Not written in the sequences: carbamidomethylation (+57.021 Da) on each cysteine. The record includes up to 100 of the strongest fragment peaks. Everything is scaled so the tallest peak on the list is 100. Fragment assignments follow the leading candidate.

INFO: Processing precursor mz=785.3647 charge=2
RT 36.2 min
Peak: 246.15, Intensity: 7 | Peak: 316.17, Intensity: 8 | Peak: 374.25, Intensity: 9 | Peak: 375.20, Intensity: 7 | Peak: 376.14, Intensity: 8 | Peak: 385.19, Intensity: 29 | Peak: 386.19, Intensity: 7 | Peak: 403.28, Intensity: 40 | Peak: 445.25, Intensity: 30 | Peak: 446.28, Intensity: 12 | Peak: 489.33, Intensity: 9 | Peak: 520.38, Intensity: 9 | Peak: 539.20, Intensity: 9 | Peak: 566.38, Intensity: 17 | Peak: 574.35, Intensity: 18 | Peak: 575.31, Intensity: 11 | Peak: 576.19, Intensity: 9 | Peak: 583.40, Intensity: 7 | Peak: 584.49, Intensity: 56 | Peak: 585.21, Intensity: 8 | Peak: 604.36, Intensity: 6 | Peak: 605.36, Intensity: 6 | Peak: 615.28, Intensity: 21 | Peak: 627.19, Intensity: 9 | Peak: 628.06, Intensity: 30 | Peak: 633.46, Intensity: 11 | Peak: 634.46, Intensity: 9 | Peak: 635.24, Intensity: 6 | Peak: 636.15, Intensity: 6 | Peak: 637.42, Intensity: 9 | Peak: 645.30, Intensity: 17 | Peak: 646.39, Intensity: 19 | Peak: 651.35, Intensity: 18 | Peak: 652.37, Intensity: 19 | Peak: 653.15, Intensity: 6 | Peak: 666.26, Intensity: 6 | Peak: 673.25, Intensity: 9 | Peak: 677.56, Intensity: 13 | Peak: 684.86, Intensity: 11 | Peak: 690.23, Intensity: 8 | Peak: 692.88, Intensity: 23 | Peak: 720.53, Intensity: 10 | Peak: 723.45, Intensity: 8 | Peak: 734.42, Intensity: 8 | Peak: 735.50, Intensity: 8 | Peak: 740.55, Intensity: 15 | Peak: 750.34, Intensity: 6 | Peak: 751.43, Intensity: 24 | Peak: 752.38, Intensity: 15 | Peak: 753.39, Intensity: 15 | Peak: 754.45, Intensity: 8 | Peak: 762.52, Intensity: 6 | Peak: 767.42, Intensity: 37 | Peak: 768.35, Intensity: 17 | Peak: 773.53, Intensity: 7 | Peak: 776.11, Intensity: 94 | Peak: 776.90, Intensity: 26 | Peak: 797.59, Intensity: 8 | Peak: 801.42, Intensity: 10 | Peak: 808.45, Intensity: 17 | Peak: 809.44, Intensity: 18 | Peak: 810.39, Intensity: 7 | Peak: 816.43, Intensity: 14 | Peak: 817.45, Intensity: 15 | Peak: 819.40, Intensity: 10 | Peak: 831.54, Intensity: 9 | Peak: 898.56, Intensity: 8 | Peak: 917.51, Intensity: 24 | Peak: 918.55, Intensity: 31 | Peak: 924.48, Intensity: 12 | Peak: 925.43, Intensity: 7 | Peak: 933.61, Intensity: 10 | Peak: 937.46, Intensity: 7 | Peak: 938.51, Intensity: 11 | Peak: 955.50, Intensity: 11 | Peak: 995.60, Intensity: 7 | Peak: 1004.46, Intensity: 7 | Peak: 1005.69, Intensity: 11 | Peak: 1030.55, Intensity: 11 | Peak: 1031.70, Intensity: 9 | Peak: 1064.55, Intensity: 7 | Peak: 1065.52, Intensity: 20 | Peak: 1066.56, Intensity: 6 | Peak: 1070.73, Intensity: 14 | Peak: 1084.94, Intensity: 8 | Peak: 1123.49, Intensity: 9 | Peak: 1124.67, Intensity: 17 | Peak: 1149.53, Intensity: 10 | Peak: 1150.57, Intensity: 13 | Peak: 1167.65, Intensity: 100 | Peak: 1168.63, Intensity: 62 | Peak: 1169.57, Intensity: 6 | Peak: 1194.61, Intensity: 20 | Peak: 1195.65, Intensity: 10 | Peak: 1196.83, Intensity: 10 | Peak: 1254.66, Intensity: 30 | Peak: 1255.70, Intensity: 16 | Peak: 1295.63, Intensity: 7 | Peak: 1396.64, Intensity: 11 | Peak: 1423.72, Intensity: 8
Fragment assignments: 316.17: b3, 385.19: b4-18 or y3-18, 403.28: y3 or b4, 566.38: y4, 584.49: y10(2+), 615.28: b6, 628.06: y11(2+), 637.42: y5, 677.56: y12(2+), 734.42: y6-17, 751.43: y6, 776.11: precursor-18(2+), 801.42: b8-18, 819.40: b8, 898.56: y7, 933.61: b9, 937.46: y8-18, 938.51: y8-17, 955.50: y8, 1004.46: b10, 1149.53: b11-18, 1150.57: b11-17 or y10-17, 1167.65: y10, 1168.63: y10 iso1, 1254.66: y11, 1255.70: y11 iso1, 1295.63: b12, 1423.72: b13
What it could be:
1) TDVSPDGFNAYQQK	firm
Mods: none
Calculated monoisotopic mass: 1568.7107 Da
Precursor error: +2.6 ppm
Backbone bonds with an ion: 10 of 13
Protein: Probable sugar-binding periplasmic protein (H641_05700, U1EXT0)
Species: Cutibacterium granulosum
Residues the ladder does not order: T1-D2, P5-D6, Y11-Q12

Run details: Biological source: Cutibacterium granulosum DSM 20700. Proteolytic enzyme: trypsin. The instrument was Orbitrap Fusion Lumos, and the fragmentation method was CID. MS2 resolution: low (0.5 m/z tolerance).